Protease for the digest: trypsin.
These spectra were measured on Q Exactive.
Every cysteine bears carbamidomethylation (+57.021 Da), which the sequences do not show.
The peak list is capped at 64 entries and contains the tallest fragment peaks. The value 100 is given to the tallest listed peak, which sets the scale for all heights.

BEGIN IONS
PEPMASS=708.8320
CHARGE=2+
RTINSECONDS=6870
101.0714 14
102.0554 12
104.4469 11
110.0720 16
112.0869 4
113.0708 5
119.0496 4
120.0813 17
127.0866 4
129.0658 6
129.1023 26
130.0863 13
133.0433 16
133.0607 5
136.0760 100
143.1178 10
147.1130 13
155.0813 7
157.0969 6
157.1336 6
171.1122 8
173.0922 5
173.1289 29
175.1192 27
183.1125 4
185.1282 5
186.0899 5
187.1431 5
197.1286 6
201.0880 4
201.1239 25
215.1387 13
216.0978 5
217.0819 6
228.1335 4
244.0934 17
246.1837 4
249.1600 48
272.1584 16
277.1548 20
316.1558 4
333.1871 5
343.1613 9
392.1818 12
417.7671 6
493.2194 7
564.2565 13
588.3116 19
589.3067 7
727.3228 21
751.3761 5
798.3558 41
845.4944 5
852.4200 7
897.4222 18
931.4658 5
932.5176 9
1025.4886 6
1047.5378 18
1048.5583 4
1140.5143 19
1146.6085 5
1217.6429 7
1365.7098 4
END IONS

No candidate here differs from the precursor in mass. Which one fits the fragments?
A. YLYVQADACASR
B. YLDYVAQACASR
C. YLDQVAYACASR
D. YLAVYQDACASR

Answer C: YLDQVAYACASR. The b and y ions that match come to 6 for A, 8 for B, 11 for C and 6 for D.

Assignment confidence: 99%
Fragment ions: 101.0714 immonium Q; 112.0869 immonium R-NH3; 133.0433 immonium C(cam); 136.0760 immonium Y; 143.1178 internal VA-CO; 171.1122 internal VA; 175.1192 y1; 216.0978 internal DQ-CO; 228.1335 internal QV; 244.0934 internal DQ; 249.1600 a2; 277.1548 b2; 333.1871 y3; 343.1613 internal DQV; 392.1818 b3; 493.2194 y4; 564.2565 y5; 727.3228 y6; 798.3558 y7; 897.4222 y8; 1025.4886 y9; 1140.5143 y10